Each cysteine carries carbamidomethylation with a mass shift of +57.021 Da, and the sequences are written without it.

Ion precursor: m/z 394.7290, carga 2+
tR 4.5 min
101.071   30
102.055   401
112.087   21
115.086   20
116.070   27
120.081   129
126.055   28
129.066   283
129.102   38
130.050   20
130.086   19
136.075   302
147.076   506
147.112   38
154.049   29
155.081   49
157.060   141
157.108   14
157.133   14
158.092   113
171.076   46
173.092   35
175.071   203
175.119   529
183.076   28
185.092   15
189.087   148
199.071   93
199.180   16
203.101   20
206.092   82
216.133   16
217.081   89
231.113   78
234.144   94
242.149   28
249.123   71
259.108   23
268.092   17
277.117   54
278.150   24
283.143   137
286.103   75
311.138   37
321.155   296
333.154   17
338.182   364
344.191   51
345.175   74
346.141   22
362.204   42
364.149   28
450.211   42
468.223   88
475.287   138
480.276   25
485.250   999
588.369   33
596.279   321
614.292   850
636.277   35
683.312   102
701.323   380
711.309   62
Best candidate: EAILQSK
Probability correct: 90%
Alternative assignments: -
Chemical formula: C34H61N9O12 | Calculated monoisotopic mass: 787.4440 Da | Mass error: -0.7 ppm | Explained intensity: 13% | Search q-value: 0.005 | Residues the ladder does not order: E1-A2
Assignments:
101.071: imm(Q)
102.055: a1
129.102: y1-H2O
130.086: y1-NH3
147.112: y1
173.092: a2
183.076: b2-H2O
216.133: y2-H2O
234.144: y2
344.191: y3-H2O
345.175: y3-NH3
362.204: y3
475.287: y4
588.369: y5

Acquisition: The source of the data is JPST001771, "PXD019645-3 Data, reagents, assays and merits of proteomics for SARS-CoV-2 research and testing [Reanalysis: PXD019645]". Recorded for this sample: material: cells. Proteins were proteolysed with trypsin. The data come from Orbitrap Fusion Lumos.